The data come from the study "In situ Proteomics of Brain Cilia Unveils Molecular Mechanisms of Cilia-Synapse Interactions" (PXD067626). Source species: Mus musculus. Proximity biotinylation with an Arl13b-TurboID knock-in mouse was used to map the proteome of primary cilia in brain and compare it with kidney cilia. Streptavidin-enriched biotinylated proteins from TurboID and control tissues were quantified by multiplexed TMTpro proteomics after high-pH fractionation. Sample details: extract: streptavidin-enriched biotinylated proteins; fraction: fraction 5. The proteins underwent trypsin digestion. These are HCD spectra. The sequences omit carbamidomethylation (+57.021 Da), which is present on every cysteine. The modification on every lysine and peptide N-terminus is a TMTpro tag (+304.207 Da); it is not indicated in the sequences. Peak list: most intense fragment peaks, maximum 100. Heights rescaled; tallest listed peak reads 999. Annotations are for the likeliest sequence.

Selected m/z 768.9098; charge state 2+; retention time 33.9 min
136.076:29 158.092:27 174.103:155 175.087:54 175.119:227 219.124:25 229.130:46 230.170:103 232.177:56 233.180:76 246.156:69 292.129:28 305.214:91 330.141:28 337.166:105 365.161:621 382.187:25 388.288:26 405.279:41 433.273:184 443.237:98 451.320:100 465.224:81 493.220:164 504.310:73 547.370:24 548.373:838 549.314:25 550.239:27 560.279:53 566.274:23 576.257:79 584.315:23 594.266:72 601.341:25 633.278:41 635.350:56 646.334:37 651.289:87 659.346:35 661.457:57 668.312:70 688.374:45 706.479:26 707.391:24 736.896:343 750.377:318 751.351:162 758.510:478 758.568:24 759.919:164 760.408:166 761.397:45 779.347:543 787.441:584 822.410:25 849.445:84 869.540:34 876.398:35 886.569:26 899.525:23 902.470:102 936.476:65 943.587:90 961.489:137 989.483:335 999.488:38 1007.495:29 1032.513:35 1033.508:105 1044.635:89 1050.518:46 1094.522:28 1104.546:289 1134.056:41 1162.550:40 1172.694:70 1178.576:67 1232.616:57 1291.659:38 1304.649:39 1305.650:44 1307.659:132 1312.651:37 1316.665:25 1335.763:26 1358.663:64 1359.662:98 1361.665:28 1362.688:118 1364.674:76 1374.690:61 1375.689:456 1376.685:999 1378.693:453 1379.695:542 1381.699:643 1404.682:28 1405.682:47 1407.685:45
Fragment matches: 175.119 [y1] | 246.156 [y2] | 601.341 [y5] | 688.374 [y6] | 787.441 [y7] | 902.470 [y8] | 1033.508 [y9] | 1104.546 [y10] | 433.273 [b1] | 504.310 [b2] | 635.350 [b3] | 750.377 [b4] | 849.445 [b5] | 936.476 [b6] | 1050.518 [b7] | 1178.576 [b8] | 1291.659 [b9] | 1362.688 [b10] | 158.092 [y1-NH3] | 229.130 [y2-NH3] | 584.315 [y5-NH3] | 1032.513 [b7-H2O] | 405.279 [a1] | 330.141 [SNQ internal] | 305.214 [whole tag]
Ranked matches: {"QAMDVSNQLAR": "confident, 99%"}
Formula: C57[13C]7H110N18[15N]2O21S | Calculated monoisotopic mass: 1535.8051 Da | Cleavages seen: 10 of 10 | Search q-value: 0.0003 | Taxon: Mus musculus | Observed mass: 1535.805 Da | Order taken from the database: none